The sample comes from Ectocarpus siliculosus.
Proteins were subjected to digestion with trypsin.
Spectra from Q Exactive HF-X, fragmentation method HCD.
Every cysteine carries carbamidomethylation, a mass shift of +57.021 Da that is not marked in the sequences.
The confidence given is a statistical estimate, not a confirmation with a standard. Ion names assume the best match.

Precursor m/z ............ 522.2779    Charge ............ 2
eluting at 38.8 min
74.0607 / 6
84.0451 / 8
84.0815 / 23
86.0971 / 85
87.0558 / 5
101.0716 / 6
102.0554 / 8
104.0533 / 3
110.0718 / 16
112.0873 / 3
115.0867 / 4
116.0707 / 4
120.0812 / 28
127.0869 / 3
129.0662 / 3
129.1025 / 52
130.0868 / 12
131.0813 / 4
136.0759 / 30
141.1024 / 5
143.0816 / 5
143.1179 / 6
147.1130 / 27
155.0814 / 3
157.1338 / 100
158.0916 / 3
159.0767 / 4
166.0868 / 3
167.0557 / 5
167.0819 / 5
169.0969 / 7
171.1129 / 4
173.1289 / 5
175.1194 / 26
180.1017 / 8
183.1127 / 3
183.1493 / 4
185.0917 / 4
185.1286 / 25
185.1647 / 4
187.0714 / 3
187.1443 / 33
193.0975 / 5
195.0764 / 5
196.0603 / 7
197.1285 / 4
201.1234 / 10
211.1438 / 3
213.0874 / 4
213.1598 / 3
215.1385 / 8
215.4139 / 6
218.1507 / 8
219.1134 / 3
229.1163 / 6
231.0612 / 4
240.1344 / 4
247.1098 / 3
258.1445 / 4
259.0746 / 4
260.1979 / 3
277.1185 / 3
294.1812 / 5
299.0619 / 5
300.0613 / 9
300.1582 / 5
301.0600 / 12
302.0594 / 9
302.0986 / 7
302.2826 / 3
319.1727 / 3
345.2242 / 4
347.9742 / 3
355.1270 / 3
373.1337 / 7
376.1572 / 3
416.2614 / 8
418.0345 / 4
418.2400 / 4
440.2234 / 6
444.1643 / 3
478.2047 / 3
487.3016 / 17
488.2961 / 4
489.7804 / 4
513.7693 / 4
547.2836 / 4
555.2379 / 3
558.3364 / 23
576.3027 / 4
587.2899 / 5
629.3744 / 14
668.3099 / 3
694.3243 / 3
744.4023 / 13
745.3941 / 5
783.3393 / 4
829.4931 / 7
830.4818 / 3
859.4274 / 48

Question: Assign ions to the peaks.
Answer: 175.12 [y(1) +R]; 345.22 [y(3) +AV]; 416.26 [y(4) +A]; 487.30 [y(5) +A]; 558.34 [y(6) +A]; 629.37 [y(7) +A]; 744.40 [y(8) +D]; 859.43 [y(9) +D]; 185.13 [b(2) +AI]; 300.16 [b(3) +D]; 158.09 [y(1)-17]; 157.13 [a(2)]; 513.77 [parent-17^2+]; 302.10 [int DDA]; 373.13 [int DDAA]; 86.10 [immonium L/I]; 112.09 [immonium R-17]

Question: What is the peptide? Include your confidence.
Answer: AIDDAAAAAVR
Reliability: 0.99